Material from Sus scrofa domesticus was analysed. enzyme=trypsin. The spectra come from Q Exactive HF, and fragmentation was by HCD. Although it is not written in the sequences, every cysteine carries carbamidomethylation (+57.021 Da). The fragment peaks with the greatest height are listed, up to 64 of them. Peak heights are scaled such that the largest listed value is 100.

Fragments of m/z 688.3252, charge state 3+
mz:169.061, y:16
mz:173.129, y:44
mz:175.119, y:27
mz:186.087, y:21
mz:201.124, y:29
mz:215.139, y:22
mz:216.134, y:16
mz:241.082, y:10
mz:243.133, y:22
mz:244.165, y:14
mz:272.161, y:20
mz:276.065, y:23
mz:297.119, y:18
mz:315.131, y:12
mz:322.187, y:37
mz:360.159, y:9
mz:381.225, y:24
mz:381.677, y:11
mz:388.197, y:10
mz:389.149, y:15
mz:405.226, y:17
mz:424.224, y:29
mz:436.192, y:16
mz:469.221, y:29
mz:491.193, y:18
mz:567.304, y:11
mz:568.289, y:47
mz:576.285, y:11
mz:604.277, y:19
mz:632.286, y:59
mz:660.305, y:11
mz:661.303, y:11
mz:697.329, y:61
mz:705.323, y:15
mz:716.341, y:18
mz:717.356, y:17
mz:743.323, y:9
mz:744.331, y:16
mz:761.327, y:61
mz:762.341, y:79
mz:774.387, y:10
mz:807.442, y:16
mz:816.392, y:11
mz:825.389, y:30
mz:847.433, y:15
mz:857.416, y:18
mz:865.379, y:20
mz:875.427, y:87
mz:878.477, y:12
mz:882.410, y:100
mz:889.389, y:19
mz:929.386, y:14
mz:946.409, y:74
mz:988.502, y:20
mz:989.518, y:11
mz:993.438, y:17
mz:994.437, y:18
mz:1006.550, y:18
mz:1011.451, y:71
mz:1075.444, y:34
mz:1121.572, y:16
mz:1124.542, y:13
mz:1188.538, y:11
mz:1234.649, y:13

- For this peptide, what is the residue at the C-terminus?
  R (arginine).

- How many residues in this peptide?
  A total of 17 residues.

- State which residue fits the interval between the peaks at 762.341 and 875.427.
  The residue matching the gap of 113.086 is leucine or isoleucine (L/I), residue mass 113.084.

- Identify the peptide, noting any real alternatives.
  SKCDITGLLEGQEYM(ox)FR - 99%

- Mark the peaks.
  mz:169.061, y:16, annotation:n/a
mz:173.129, y:44, annotation:n/a
mz:175.119, y:27, annotation:y(1)
mz:186.087, y:21, annotation:internal GQ
mz:201.124, y:29, annotation:n/a
mz:215.139, y:22, annotation:internal IT
mz:216.134, y:16, annotation:b(2)
mz:241.082, y:10, annotation:n/a
mz:243.133, y:22, annotation:internal LE
mz:244.165, y:14, annotation:n/a
mz:272.161, y:20, annotation:internal ITG
mz:276.065, y:23, annotation:internal CD
mz:297.119, y:18, annotation:internal EGQ-H2O
mz:315.131, y:12, annotation:internal EGQ
mz:322.187, y:37, annotation:y(2)
mz:360.159, y:9, annotation:n/a
mz:381.225, y:24, annotation:n/a
mz:381.677, y:11, annotation:b(7)++
mz:388.197, y:10, annotation:n/a
mz:389.149, y:15, annotation:internal CDI
mz:405.226, y:17, annotation:y(3)-CH4SO
mz:424.224, y:29, annotation:n/a
mz:436.192, y:16, annotation:y(6)-H2O++
mz:469.221, y:29, annotation:y(3)
mz:491.193, y:18, annotation:b(4)
mz:567.304, y:11, annotation:n/a
mz:568.289, y:47, annotation:y(4)-CH4SO
mz:576.285, y:11, annotation:n/a
mz:604.277, y:19, annotation:b(5)
mz:632.286, y:59, annotation:y(4)
mz:660.305, y:11, annotation:n/a
mz:661.303, y:11, annotation:n/a
mz:697.329, y:61, annotation:y(5)-CH4SO
mz:705.323, y:15, annotation:b(6)
mz:716.341, y:18, annotation:b(13)++
mz:717.356, y:17, annotation:n/a
mz:743.323, y:9, annotation:y(5)-H2O
mz:744.331, y:16, annotation:b(7)-H2O
mz:761.327, y:61, annotation:y(5)
mz:762.341, y:79, annotation:b(7)
mz:774.387, y:10, annotation:n/a
mz:807.442, y:16, annotation:n/a
mz:816.392, y:11, annotation:n/a
mz:825.389, y:30, annotation:y(6)-CH4SO
mz:847.433, y:15, annotation:a(8)
mz:857.416, y:18, annotation:b(8)-H2O
mz:865.379, y:20, annotation:n/a
mz:875.427, y:87, annotation:b(8)
mz:878.477, y:12, annotation:n/a
mz:882.410, y:100, annotation:y(7)-CH4SO
mz:889.389, y:19, annotation:y(6)
mz:929.386, y:14, annotation:y(7)-NH3
mz:946.409, y:74, annotation:y(7)
mz:988.502, y:20, annotation:b(9)
mz:989.518, y:11, annotation:n/a
mz:993.438, y:17, annotation:n/a
mz:994.437, y:18, annotation:n/a
mz:1006.550, y:18, annotation:n/a
mz:1011.451, y:71, annotation:y(8)-CH4SO
mz:1075.444, y:34, annotation:y(8)
mz:1121.572, y:16, annotation:n/a
mz:1124.542, y:13, annotation:y(9)-CH4SO
mz:1188.538, y:11, annotation:y(9)
mz:1234.649, y:13, annotation:n/a

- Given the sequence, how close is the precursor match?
  theoretical_mz=688.3239; error=+1.8 ppm.

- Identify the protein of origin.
  Titin (A0A480SN35), residues 10027 to 10043 (not unique: other genes encoding it, 19).

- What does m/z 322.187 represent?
  Ion y(2) is the peak at m/z 322.187: the last 2 residues (FR), charge 1+.